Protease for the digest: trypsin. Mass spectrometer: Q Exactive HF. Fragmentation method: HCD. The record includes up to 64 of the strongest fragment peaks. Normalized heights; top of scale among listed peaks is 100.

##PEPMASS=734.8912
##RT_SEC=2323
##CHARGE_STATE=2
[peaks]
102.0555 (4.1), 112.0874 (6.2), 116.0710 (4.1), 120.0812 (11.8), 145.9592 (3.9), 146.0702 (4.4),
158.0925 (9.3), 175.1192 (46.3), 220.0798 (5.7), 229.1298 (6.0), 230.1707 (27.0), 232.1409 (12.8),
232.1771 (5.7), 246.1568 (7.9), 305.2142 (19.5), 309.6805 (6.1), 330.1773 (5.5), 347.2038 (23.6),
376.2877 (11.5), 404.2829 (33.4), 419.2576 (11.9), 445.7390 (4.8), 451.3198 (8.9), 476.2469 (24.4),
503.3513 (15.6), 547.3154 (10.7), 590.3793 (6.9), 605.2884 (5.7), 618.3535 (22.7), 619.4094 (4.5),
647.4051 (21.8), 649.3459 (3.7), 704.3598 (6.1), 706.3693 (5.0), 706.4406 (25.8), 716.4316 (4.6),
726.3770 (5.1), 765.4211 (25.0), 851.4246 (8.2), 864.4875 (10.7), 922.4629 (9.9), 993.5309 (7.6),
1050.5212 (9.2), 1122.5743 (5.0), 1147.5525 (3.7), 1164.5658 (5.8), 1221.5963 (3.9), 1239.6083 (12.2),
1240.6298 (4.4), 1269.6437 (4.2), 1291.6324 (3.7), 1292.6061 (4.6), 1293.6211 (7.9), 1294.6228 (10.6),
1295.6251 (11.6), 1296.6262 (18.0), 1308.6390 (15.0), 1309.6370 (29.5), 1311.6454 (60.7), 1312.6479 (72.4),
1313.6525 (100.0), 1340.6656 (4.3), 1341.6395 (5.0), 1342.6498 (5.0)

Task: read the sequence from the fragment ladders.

Charge 2+ and m/z 734.8912 put the neutral mass of the precursor at 1467.768 Da.

For the y series, read from the C-terminus and start from water plus a proton (19.018):
y1 175.1192: +156.1014 = R
y2 246.1568: +71.0376 = A
y3 347.2038: +101.0470 = T
y4 476.2469: +129.0431 = E
y5 605.2884: +129.0415 = E
y6 704.3598: +99.0714 = V
y7 851.4246: +147.0648 = F
y8 922.4629: +71.0383 = A
y9 1050.5212: +128.0583 = Q
Difference between MH+ and the last y ion: 418.25 = N with the terminal +304.21

The b ions, taken from the N-terminus, build up from a proton (1.007):
b1 419.2576: +418.2503 = N with the terminal +304.21
b2 547.3154: +128.0578 = Q
b3 618.3535: +71.0381 = A
b4 765.4211: +147.0676 = F
b5 864.4875: +99.0664 = V
b6 993.5309: +129.0434 = E
b7 1122.5743: +129.0434 = E
Difference between MH+ less water and the last b ion: 328.19 = an open gap

The matching peptide is [TMTpro]-NQAFVEETAR; 1467.764 Da is its calculated mass.

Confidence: near certain, 99%
Peak annotations: 102.06 Imm-E | 112.09 Imm-R-NH3 | 120.08 Imm-F | 158.09 y1-NH3 | 175.12 y1 | 229.13 y2-NH3 | 246.16 y2 | 305.21 tag ion | 330.18 y3-NH3 | 347.20 y3 | 419.26 b1 | 476.25 y4 | 547.32 b2 | 605.29 y5 | 618.35 b3 | 704.36 y6 | 726.38 prec-NH3^2+ | 765.42 b4 | 851.42 y7 | 864.49 b5 | 922.46 y8 | 993.53 b6 | 1050.52 y9 | 1122.57 b7